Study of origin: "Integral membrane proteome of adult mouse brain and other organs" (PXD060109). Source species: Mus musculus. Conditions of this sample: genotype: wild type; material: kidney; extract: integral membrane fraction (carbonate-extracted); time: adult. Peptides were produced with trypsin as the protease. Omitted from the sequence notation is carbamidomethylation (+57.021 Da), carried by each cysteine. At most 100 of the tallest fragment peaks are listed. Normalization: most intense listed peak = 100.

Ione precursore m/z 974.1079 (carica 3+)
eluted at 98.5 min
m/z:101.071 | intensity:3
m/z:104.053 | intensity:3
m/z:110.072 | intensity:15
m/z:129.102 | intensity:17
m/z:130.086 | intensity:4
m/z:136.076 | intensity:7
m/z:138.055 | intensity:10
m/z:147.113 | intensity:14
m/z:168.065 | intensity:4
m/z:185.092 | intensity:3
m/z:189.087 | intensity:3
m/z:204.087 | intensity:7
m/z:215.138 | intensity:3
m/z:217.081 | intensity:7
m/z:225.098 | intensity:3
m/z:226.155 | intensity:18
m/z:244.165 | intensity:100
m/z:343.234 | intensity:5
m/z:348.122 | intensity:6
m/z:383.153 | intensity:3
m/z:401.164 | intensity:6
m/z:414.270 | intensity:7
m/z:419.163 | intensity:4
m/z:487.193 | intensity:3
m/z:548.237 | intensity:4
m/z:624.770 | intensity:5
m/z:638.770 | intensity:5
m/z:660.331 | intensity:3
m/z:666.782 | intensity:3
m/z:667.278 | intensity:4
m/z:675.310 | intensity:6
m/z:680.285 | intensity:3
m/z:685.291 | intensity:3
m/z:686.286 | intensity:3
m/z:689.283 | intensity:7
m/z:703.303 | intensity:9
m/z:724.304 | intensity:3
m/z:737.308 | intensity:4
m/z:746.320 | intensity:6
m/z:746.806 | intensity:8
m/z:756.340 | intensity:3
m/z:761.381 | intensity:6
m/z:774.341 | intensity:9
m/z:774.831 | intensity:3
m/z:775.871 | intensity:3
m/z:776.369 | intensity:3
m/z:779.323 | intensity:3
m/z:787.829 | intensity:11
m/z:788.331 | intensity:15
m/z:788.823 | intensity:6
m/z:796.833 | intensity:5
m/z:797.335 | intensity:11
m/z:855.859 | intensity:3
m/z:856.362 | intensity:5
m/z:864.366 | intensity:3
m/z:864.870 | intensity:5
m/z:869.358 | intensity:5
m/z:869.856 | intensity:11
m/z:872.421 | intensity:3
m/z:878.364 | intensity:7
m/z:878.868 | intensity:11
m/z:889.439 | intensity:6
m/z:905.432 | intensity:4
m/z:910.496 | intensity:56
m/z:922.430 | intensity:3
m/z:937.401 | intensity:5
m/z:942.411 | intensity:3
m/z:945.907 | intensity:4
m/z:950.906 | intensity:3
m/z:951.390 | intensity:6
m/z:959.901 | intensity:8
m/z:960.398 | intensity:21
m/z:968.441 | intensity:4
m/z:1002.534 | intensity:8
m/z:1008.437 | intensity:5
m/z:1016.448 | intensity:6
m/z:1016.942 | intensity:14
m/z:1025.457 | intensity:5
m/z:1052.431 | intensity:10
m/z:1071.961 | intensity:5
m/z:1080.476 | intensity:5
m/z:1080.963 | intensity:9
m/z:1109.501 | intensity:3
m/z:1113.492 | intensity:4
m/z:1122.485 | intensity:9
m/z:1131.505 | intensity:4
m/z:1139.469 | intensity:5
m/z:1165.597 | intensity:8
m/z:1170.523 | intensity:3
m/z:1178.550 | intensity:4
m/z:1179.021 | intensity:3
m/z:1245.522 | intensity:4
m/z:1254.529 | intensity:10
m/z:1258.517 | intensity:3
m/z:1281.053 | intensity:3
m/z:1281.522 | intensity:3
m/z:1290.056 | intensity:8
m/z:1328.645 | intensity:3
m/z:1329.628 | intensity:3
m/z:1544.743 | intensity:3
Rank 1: TDTTFHAYDSHTNTYYLQTMDAVPK
Confidence: 99%
Other candidates: nothing close
Modifications: none
Elemental formula: C129H186N32O44S
Calculated monoisotopic mass: 2919.3021 Da
Error: -0.1 ppm
Matched intensity: 65%
Cleavages seen: 19 of 24
From protein: Solute carrier family 12, member 1 (Slc12a1, A2AQ50)
Taxon: Mus musculus
Order not fixed by the main ion series: T1-D2, T3-H6, M20-D21
Peak labels: y2 244.165 | y2-H2O 226.155 | y1-H2O 129.102 | imm H 110.072 | b14-NH3 2+ 788.331 | y1 147.113 | b17 2+ M+1 1016.942 | b14-H2O 2+ 787.829 | b15-NH3 2+ 869.856 | b15 2+ M+1 878.868 | b9 1052.431 | b19-NH3 2+ 1122.485 | b6 703.303 | b7 774.341 | b16 2+ 959.901 | y9 1002.534 | y10 1165.597 | b15 2+ 878.364 | y4 414.270 | b2 217.081 | b12 2+ 689.283 | imm Y 136.076 | int(TMD) 348.122 | b13 2+ 746.320 | b16-NH3 2+ 951.390 | y8 889.439 | b17 2+ 1016.448 | b4-H2O 401.164 | a6 675.310 | y7 761.381 | b15-H2O 2+ 869.358 | b8 937.401 | b18 2+ 1080.476 | b10 1139.469 | b18-NH3 2+ 1071.961 | y3 343.234 | b14 2+ 796.833 | b11 2+ 638.770 | b13-H2O 2+ 737.308 | p-NH3 3+ 968.441 | b21-NH3 2+ 1245.522 | y1-NH3 130.086 | b5-H2O 548.237 | b6-H2O 685.291 | imm Q 101.071 | b22-NH3 2+ 1281.053 | y8-NH3 872.421 | b12-H2O 2+ 680.285 | y6 660.331 | y11 1328.645 | y19 2+ 1109.501 | int(SH) 225.098 | int(HAYD) 487.193 | b11-H2O 1258.517 | imm M 104.053 | b16-H2O 2+ 950.906 | b7-H2O 756.340 | a2 189.087